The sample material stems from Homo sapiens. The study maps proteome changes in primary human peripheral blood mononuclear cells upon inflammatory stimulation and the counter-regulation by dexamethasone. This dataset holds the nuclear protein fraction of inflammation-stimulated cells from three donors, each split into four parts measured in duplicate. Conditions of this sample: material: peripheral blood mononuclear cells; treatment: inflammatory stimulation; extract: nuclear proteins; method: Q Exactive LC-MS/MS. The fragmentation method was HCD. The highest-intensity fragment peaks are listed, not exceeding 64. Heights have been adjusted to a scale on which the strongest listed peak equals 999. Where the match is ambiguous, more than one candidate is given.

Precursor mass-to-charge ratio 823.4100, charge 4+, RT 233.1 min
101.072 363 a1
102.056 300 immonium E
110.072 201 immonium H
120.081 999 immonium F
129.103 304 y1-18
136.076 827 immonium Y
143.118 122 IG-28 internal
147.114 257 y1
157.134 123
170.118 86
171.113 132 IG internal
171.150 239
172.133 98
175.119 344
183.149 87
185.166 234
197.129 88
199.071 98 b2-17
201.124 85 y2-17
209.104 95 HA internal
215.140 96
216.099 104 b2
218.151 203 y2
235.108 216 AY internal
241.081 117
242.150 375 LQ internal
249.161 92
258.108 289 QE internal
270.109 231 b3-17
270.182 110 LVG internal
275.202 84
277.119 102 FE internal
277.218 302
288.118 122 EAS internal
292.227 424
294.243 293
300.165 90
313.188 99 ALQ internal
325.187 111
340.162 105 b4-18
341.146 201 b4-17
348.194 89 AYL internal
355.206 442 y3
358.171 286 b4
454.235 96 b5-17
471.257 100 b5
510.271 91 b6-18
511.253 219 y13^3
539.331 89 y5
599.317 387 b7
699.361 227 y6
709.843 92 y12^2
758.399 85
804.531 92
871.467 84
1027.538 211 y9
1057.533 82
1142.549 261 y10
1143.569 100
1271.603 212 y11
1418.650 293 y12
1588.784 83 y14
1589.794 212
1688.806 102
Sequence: QSAAIGALQEASEAYLVGLFEDTNLC[Carbamidomethyl]AIHAK
Estimated confidence: fairly high
Modifications: carbamidomethylation on C26
Molecular formula: C144H228N38O48S
Calculated monoisotopic mass: 3289.6289 Da
Mass error: -5.5 ppm
Share of listed intensity explained: 71%
Measured neutral mass: 3289.611 Da